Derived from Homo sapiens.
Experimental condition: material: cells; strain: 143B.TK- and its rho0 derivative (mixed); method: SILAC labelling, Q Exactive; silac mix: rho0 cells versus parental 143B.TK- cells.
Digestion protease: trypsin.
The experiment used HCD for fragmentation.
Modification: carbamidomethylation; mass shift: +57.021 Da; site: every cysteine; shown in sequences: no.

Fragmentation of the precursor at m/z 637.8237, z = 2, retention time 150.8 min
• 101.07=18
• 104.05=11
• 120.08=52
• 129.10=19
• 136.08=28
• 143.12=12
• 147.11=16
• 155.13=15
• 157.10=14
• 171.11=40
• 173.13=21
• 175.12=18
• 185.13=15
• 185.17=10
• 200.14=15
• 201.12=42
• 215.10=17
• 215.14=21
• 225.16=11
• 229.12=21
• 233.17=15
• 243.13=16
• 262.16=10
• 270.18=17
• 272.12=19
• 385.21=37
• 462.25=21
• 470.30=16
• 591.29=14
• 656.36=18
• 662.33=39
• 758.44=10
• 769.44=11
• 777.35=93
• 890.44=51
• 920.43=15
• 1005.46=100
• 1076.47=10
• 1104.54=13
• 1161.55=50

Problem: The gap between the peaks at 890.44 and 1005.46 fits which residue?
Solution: Here the gap is 115.02, a match for aspartate (D) with its residue mass of 115.03.

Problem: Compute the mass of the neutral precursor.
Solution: 1273.633 Da, calculated as (m/z − 1.00728) × 2.

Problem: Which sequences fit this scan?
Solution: {"LGVDLDAQ(deam)TWR": "very strong, 99%"}

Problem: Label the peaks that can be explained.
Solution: y1 at 175.12, y3 at 462.25, y4 at 591.29, y5 at 662.33, y6 at 777.35, y7 at 890.44, y8 at 1005.46, y9 at 1104.54, y10 at 1161.55, b2 at 171.11, b3 at 270.18, b4 at 385.21, a2 at 143.12, int. GV-28 at 129.10, int. GV at 157.10, int. DL-28 at 201.12, int. VD at 215.10, int. DL at 229.12, int. GVD at 272.12

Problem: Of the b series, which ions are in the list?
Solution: b2, b3 and b4.